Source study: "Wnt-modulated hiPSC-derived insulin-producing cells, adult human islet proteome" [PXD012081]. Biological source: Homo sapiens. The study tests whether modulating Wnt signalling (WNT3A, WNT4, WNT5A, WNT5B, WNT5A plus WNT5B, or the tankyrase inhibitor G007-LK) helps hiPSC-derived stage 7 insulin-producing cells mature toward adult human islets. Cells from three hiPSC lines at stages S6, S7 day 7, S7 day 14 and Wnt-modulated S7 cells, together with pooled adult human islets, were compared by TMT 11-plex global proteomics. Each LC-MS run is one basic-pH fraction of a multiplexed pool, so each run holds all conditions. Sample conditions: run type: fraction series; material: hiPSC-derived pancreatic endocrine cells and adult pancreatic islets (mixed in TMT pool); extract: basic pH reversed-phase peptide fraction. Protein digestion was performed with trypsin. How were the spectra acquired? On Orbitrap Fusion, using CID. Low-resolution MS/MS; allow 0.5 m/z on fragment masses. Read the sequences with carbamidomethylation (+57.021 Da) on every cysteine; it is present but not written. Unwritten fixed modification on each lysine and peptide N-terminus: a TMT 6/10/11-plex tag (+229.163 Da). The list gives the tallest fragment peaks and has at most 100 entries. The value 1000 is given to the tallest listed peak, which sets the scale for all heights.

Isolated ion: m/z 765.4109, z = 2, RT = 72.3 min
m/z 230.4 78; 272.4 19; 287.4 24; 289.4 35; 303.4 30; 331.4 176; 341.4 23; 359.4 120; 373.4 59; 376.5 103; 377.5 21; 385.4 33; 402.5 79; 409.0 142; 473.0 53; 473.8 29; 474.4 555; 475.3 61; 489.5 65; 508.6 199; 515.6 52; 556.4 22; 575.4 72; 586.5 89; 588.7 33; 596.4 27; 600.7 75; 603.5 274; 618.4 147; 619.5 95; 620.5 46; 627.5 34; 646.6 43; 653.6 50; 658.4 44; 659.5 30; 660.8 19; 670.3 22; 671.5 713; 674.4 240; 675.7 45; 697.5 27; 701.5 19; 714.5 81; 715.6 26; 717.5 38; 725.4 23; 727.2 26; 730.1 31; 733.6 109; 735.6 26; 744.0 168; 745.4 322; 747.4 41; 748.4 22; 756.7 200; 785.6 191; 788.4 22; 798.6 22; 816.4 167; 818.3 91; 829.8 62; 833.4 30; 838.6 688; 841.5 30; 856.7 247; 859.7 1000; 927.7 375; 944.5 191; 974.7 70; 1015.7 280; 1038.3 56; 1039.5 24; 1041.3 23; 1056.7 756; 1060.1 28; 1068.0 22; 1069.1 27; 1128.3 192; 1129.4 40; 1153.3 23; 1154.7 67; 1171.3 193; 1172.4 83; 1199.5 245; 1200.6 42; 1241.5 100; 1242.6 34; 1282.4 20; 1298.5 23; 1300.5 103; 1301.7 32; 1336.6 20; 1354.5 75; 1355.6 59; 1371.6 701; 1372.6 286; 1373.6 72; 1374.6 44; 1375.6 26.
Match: EDEAAAQALIGGR - 0.99
Mass error: +1.6 ppm
From protein: Protein disulfide-isomerase A2 (PDIA2, Q13087)
Position in protein: 159-171
Taxon: Homo sapiens
Observed mass: 1528.807 Da
Residues the ladder does not order: G11-R13
Fragment ions:
y3 289.4
a1 331.4
b1 359.4
y4-17 385.4
y4 402.5
b2 474.4
b2 isotope 475.3
y5 515.6
a3 575.4
y6 586.5
b3 603.5
b4 674.4
y7-17 697.5
y7 714.5
y7 isotope 715.6
a5 717.5
b5 745.4
precursor-18(2+) 756.7
y8 785.6
b6-18 798.6
b6 816.4
y9 856.7
y10 927.7
b7 944.5
b8 1015.7
y11 1056.7
y12-17 1154.7